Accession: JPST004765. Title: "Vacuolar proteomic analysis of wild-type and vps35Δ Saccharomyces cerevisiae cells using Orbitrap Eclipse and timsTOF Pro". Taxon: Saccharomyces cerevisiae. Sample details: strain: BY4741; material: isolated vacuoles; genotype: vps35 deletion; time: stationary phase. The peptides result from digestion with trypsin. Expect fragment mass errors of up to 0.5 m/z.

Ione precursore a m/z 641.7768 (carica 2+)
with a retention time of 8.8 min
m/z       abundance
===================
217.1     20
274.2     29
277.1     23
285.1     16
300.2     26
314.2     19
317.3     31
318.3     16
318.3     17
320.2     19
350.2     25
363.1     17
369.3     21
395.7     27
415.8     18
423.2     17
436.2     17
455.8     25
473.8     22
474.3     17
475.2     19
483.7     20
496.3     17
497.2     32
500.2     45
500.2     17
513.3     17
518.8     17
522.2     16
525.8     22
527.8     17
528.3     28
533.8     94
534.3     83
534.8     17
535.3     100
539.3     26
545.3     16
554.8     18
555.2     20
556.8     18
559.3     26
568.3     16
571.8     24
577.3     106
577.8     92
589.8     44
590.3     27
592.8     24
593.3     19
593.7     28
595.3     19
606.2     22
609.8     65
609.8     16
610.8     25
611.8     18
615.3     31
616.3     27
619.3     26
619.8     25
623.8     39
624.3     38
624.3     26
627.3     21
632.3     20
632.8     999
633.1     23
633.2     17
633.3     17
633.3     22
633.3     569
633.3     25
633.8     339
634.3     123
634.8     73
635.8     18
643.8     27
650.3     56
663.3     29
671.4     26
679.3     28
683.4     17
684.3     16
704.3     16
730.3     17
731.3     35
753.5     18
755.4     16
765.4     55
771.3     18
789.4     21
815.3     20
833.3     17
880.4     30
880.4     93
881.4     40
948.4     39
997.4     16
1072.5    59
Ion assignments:
* 317.3 = y3 +LGK
* 535.3 = y5 +MS
* 650.3 = y6 +D
* 765.4 = y7 +D
* 880.4 = y8 +D
* 533.8 = y9++ +K[Carboxymethyl]
* 577.3 = y10++ +S
* 217.1 = b2 +ES
* 500.2 = b4-H2O
* 615.3 = b5-H2O
* 731.3 = b6-NH3
* 948.4 = b8-H2O
* 632.8 = precursor-H2O++
* 881.4 = y8 13C
Peptide candidates:
#1 ESK[Carboxymethyl]DDDMSLGK | likely
Precursor neutral mass: 1281.539 Da